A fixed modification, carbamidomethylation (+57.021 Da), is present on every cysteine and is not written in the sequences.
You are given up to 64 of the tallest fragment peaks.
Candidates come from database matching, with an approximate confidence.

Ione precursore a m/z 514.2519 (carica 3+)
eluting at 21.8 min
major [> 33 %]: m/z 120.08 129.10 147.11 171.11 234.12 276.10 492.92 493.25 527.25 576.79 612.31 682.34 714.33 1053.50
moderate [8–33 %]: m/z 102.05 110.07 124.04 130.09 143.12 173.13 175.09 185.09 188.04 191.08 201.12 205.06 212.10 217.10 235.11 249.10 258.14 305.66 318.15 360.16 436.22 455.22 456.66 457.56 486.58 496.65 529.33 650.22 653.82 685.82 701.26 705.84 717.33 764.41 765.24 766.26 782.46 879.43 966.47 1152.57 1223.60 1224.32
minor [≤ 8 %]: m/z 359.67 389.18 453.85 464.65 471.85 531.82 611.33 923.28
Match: LGM(ox)AVSSDTCRSLK
Estimated confidence: high
PTMs: oxidation on M3
Bonds covered: 9 of 13
From protein: COMM domain-containing protein 6 (COMMD6, Q7Z4G1)
Stretches of unproven order: T9-L13
Peak annotations: {"129.10": "y1-H2O", "130.09": "y1-NH3", "143.12": "a2", "147.11": "y1", "171.11": "b2", "173.13": "internal SL-CO", "201.12": "internal SL", "205.06": "internal GM(ox)", "258.14": "internal AVS", "276.10": "internal GM(ox)A", "318.15": "b3", "389.18": "b4", "492.92": "prec-CH4SO+++", "493.25": "prec-CH4SO+++ isotope", "527.25": "y9++", "576.79": "y10++", "612.31": "y11++", "653.82": "y12-CH4SO++", "682.34": "y13-CH4SO++", "685.82": "y12++", "714.33": "y13++", "764.41": "y6", "879.43": "y7", "966.47": "y8", "1053.50": "y9", "1152.57": "y10", "1223.60": "y11"}

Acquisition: The sample derives from Homo sapiens. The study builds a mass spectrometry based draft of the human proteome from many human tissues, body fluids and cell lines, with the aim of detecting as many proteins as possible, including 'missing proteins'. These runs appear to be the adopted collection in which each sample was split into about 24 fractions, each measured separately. Proteins were cut into peptides with trypsin. The fragments were produced by HCD.